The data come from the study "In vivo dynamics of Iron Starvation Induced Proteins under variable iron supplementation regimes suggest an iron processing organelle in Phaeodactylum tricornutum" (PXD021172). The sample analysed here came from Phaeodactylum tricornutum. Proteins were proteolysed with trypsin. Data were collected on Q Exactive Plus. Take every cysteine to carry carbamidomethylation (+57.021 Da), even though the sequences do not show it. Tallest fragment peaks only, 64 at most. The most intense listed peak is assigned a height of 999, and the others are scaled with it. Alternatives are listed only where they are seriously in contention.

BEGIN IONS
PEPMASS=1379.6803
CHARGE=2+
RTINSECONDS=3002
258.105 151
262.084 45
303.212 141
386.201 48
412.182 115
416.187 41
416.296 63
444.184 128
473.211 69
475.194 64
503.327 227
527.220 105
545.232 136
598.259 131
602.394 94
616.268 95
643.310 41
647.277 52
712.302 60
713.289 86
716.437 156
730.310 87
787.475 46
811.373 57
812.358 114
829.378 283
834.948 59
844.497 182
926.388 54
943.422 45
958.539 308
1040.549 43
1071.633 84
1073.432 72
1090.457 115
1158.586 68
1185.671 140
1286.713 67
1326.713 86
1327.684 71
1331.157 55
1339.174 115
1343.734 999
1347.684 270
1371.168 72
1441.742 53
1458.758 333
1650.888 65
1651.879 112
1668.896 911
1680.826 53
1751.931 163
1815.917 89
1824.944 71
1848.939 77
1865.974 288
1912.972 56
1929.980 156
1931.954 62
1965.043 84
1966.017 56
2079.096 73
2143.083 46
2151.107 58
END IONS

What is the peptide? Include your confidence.
DAAWTANVNM(ox)PIDGTNINGANVSIKR
Assignment confidence: 0.99

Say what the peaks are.
b3	258.105
internal NM(ox)	262.084
y2	303.212
internal TANV	386.201
y3	416.296
b4	444.184
internal WTAN	473.211
internal NVNM(ox)	475.194
y4	503.327
b5-H2O	527.220
b5	545.232
b6-H2O	598.259
y5	602.394
b6	616.268
b7-H2O	712.302
b7-NH3	713.289
y6	716.437
b7	730.310
y7	787.475
b8-H2O	811.373
b8-NH3	812.358
b8	829.378
y16²⁺	834.948
y8	844.497
b9-NH3	926.388
b9	943.422
y9	958.539
y10	1071.633
b10-NH3	1073.432
b10	1090.457
y11	1185.671
y12	1286.713
y13-NH3	1326.713
y13	1343.734
p-CH4SO²⁺	1347.684
p-NH3²⁺	1371.168
y14-NH3	1441.742
y14	1458.758
y16-H2O	1650.888
y16-NH3	1651.879
y16	1668.896
y17-CH4SO	1751.931
y17	1815.917
y18-CH4SO	1865.974
y18	1929.980
y19-CH4SO	1965.043
y20	2143.083

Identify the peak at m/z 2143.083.
At m/z 2143.083 the ion is y20, which denotes the last 20 residues (NVNMPIDGTNINGANVSIKR), charge 1+.

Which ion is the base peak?
m/z 1343.734 is due to y13, that is, the last 13 residues (GTNINGANVSIKR), charge 1+.